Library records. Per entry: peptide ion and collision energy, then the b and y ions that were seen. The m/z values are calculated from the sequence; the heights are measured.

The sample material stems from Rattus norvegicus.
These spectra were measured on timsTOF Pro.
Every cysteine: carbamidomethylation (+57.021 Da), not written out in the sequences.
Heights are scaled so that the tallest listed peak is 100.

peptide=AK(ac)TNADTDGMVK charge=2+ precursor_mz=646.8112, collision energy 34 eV
242.150 : 22% "b2"
246.181 : 4% "y2"
343.198 : 20% "b3"
377.222 : 4% "y3"
434.243 : 19% "y4"
457.241 : 6% "b4"
528.278 : 15% "b5"
549.270 : 13% "y5"
643.305 : 2% "b6"
650.318 : 18% "y6"
744.352 : 2% "b7"
765.345 : 30% "y7"
836.382 : 23% "y8"
859.379 : 5% "b8"
916.401 : 3% "b9"
950.425 : 45% "y9"
1047.441 : 6% "b10"
1051.472 : 100% "y10"
1146.510 : 1% "b11"
1221.578 : 3% "y11"

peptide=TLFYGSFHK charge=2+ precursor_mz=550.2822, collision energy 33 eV
284.172 : 56% "y2"
362.207 : 23% "b3"
431.240 : 18% "y3"
518.272 : 77% "y4"
575.294 : 35% "y5"
738.357 : 97% "y6"
885.425 : 100% "y7"
998.509 : 26% "y8"

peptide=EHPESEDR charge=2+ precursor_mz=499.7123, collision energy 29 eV
267.109 : 30% "b2"
506.221 : 25% "y4"
635.263 : 43% "y5"
732.316 : 100% "y6"
824.306 : 9% "b7"
869.375 : 22% "y7"

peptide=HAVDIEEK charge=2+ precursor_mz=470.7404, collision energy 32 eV
209.103 : 42% "b2"
276.155 : 79% "y2"
308.172 : 38% "b3"
405.198 : 53% "y3"
423.199 : 100% "b4"
518.282 : 40% "y4"
536.283 : 57% "b5"
633.309 : 37% "y5"
665.325 : 84% "b6"
732.377 : 35% "y6"
794.368 : 22% "b7"
803.415 : 66% "y7"

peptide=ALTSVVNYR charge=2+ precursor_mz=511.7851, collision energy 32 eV
286.176 : 62% "b3"
338.182 : 32% "y2"
452.225 : 34% "y3"
472.277 : 24% "b5"
551.294 : 46% "y4"
650.362 : 41% "y5"
737.394 : 57% "y6"
838.442 : 100% "y7"
951.526 : 23% "y8"

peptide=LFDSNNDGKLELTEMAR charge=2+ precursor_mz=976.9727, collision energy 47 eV
376.187 : 70% "b3"
377.197 : 67% "y3"
463.219 : 17% "b4"
506.239 : 29% "y4"
577.262 : 14% "b5"
607.287 : 72% "y5"
691.305 : 32% "b6"
720.371 : 61% "y6"
806.332 : 49% "b7"
849.413 : 48% "y7"
863.353 : 32% "b8"
962.498 : 100% "y8"
991.448 : 31% "b9"
1090.593 : 32% "y9"
1104.532 : 29% "b10"
1147.614 : 29% "y10"
1233.575 : 24% "b11"
1262.641 : 34% "y11"
1346.659 : 39% "b12"
1576.749 : 8% "b14"

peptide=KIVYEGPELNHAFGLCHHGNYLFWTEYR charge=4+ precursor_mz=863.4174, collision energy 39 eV
338.182 : 100% "y2"
633.361 : 88% "b5"
676.354 : 76% "b12 2+"
754.352 : 54% "y5"
983.486 : 51% "b17 2+"
1050.481 : 41% "y16 2+"
1143.604 : 61% "b10"

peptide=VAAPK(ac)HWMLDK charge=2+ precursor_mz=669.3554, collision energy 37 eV
262.140 : 52% "y2"
339.203 : 57% "b4"
375.224 : 67% "y3"
506.264 : 45% "y4"
509.308 : 54% "b5"
646.367 : 68% "b6"
692.344 : 100% "y5"
829.403 : 59% "y6"
832.446 : 43% "b7"
963.487 : 10% "b8"
999.508 : 82% "y7"
1076.571 : 60% "b9"
1096.561 : 78% "y8"
1167.598 : 62% "y9"
1191.598 : 56% "b10"
1238.635 : 41% "y10"

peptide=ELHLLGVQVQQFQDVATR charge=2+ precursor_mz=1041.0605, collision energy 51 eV
380.193 : 73% "b3"
493.277 : 100% "b4"
606.361 : 73% "b5"
663.382 : 91% "b6"
689.358 : 61% "y6"
762.451 : 26% "b7"
890.509 : 45% "b8"
989.578 : 64% "b9"
1092.543 : 51% "y9"
1117.636 : 70% "b10"
1191.612 : 38% "y10"
1245.695 : 81% "b11"
1319.670 : 69% "y11"
1475.760 : 84% "y13"